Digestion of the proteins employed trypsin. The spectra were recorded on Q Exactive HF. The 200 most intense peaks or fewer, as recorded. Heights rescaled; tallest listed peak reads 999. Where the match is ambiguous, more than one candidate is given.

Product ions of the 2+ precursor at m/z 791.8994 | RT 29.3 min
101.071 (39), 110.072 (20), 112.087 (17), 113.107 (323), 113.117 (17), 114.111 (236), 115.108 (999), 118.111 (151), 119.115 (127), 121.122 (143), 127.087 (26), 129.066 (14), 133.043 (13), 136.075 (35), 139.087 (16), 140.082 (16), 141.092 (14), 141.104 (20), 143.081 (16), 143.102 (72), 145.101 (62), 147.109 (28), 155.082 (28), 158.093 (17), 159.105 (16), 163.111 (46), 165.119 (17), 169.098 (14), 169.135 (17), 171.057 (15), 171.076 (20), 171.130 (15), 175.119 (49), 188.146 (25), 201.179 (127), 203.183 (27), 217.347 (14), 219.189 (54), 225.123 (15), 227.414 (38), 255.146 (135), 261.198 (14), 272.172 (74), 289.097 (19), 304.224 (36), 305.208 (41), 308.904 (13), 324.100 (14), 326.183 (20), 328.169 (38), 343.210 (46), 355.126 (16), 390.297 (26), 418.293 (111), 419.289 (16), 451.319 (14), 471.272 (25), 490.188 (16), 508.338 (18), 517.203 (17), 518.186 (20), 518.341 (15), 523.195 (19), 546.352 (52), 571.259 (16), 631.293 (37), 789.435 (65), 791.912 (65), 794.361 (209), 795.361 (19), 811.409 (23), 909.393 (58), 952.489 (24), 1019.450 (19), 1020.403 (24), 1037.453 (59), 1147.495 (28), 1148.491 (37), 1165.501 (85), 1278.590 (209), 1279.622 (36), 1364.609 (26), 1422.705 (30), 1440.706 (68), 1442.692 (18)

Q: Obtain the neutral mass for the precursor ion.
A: With 1.00728 as the proton mass, (m/z − 1.00728) × 2 = 1581.784 Da.

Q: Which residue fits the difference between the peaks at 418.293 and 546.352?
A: The peaks are 128.059 apart, matching glutamine (Q) with residue mass 128.059.

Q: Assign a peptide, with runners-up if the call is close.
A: (itraq8)-LQQDYC(cam)QAPR
Estimated confidence: 0.99
Could also be: none found

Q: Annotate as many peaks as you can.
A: 101.071 imm. Q | 112.087 imm. R-NH3 | 113.107 reporter | 113.117 reporter | 114.111 reporter | 115.108 reporter | 118.111 reporter | 119.115 reporter | 121.122 reporter | 133.043 imm. C(cam) | 136.075 imm. Y | 141.104 internal AP-CO | 158.093 y1-NH3 | 169.098 internal AP | 175.119 y1 | 255.146 y2-NH3 | 272.172 y2 | 289.097 internal C(cam)Q | 324.100 internal YC(cam) | 326.183 y3-NH3 | 343.210 y3 | 390.297 a1 | 418.293 b1 | 471.272 y4 | 523.195 internal YC(cam)QA | 546.352 b2 | 631.293 y5 | 789.435 b4 | 794.361 y6 | 795.361 y6 isotope | 909.393 y7 | 952.489 b5 | 1019.450 y8-H2O | 1020.403 y8-NH3 | 1037.453 y8 | 1147.495 y9-H2O | 1148.491 y9-NH3 | 1165.501 y9

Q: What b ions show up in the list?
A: b1, b2, b4 and b5.